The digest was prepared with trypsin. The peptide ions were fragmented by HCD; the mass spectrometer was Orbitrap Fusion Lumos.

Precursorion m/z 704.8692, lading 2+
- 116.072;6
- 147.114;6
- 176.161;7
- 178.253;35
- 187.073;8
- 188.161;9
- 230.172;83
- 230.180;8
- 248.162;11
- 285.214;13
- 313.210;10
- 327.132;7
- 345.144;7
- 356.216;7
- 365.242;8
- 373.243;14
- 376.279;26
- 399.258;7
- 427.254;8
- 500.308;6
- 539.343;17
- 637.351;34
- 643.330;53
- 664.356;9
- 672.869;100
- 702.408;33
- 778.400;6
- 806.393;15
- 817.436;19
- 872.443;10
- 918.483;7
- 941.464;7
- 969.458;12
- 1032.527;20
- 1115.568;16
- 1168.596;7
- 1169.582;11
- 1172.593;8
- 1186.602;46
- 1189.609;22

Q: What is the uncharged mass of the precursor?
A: 1407.724 Da, from (m/z − 1.00728) × 2.

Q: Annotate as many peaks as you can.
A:
376.279 y1+
539.343 y2+
702.408 y3+
817.436 y4+
918.483 y5+
1032.527 y6+
427.254 b2-CH4SO+
643.330 b4-CH4SO+
806.393 b5-CH4SO+
969.458 b6-CH4SO+
672.869 precursor-CH4SO++
230.172 cleaved tag

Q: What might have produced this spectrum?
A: [+229.1629]-M[+15.9949]NTDYYK[+229.1629] [very strong]

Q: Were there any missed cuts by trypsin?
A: None.